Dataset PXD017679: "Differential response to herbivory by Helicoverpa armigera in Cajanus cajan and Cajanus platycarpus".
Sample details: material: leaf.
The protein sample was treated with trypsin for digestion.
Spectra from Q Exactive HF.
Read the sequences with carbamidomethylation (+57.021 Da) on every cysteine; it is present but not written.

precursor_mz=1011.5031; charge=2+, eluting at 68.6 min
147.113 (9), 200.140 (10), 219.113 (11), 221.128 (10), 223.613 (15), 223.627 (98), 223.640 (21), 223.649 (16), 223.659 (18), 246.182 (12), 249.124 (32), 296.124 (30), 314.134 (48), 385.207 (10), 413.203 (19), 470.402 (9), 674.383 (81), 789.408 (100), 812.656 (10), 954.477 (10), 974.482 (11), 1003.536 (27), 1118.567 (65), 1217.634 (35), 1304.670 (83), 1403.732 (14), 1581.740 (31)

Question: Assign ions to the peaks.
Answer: 147.113 [y1 +K]; 246.182 [y2 +V]; 674.383 [y7]; 789.408 [y8 +D]; 1003.536 [y10 +TI]; 1118.567 [y11 +D]; 1217.634 [y12 +V]; 1304.670 [y13 +S]; 1403.732 [y14 +V]; 219.113 [b2 +FA]; 296.124 [internal PSE-H2O]; 314.134 [internal PSE]; 413.203 [internal PSEV]

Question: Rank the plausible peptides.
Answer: {"FASPSEVSVDTIDGGNTVVK": 0.99}

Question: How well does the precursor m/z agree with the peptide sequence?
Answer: The m/z calculates to 1011.5049, so the error is -1.8 ppm.

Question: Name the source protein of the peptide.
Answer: dihydrolipoyl dehydrogenase (KK1_025543, A0A151SCV7), residues 150 to 169.

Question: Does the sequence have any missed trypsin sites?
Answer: Missed sites: 0.